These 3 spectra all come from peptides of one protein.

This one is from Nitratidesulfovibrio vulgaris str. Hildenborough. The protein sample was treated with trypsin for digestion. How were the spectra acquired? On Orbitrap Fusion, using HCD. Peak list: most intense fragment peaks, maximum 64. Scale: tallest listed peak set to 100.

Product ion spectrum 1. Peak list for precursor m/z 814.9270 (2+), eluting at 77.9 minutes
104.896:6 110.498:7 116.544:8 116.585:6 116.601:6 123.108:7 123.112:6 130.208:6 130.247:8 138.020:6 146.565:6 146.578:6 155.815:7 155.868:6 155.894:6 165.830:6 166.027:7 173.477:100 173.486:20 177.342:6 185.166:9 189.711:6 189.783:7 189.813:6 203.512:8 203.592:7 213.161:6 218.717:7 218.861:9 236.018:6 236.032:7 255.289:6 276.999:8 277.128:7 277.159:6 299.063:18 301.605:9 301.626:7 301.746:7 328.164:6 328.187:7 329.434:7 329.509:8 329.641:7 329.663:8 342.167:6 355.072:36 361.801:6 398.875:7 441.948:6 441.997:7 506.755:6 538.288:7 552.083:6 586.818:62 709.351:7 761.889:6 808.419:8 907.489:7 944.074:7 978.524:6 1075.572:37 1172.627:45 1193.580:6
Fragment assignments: 185.166 is a2, 213.161 is b2, 328.187 is b3, 538.288 is y9(2+), 586.818 is y10(2+), 709.351 is y5, 808.419 is y6, 907.489 is y7, 978.524 is y8, 1075.572 is y9, 1172.627 is y10
Possible sequences:
#1 VLDEPPAVVNFC(+57.02)IR (0.99)

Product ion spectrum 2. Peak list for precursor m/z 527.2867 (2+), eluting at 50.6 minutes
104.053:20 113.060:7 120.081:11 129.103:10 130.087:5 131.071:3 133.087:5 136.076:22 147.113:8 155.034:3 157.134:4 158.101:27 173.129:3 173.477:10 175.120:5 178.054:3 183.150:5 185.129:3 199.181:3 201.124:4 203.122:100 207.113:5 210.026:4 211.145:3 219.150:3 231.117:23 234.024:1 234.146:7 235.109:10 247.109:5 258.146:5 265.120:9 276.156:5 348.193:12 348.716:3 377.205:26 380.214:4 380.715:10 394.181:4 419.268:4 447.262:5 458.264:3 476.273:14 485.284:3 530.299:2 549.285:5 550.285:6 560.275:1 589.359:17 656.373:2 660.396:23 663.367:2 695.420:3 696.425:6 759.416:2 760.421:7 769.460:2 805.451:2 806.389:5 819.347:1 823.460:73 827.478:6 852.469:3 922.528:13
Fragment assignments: 104.053 is imm(M), 129.103 is y1-H2O, 130.087 is y1-NH3, 136.076 is imm(Y), 147.113 is y1, 157.134 is int(AL-CO), 173.129 is int(VT-CO), 185.129 is int(AL), 201.124 is int(VT), 203.122 is a2, 207.113 is int(YA-CO), 231.117 is b2, 235.109 is int(YA), 258.146 is y2-H2O, 276.156 is y2, 348.193 is int(YAL), 377.205 is y3, 394.181 is b3, 447.262 is int(VYAL), 458.264 is y4-H2O, 476.273 is y4, 589.359 is y5, 660.396 is y6, 805.451 is y7-H2O, 823.460 is y7, 922.528 is y8
Possible sequences:
#1 MVYALVTEK (0.99)

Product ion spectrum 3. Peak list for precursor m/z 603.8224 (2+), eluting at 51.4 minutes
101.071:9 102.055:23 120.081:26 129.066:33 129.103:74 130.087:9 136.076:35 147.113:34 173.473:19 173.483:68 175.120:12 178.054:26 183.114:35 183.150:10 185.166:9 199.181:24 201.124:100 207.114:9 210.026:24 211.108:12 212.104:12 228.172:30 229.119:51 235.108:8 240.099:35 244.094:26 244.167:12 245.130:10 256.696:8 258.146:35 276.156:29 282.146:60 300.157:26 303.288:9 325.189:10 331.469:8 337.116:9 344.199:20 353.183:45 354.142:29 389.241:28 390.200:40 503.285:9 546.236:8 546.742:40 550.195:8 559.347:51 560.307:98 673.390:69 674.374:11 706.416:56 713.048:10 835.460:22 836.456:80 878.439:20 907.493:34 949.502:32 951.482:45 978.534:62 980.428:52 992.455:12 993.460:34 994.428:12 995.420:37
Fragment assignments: 102.055 is a1, 129.103 is y1-H2O, 130.087 is y1-NH3, 136.076 is imm(Y), 147.113 is y1, 201.124 is a2, 207.114 is int(AY-CO), 211.108 is b2-H2O, 229.119 is b2, 235.108 is int(AY), 244.094 is int(NE), 258.146 is y2-H2O, 276.156 is y2, 282.146 is b3-H2O, 300.157 is b3, 353.183 is b4-H2O, 390.200 is y3, 503.285 is y4, 560.307 is y5, 673.390 is y6, 836.456 is y7, 907.493 is y8, 978.534 is y9
Possible sequences:
#1 EVAAYLGINEK (0.99)

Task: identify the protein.
DNA-binding domain, excisionase family (DVU_3193, Q725M0).

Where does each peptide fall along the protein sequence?
EVAAYLGINEK (72-82), MVYALVTEK (83-91), VLDEPPAVVNFCIR (201-214).

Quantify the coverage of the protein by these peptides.
34 of 366 residues covered (9%).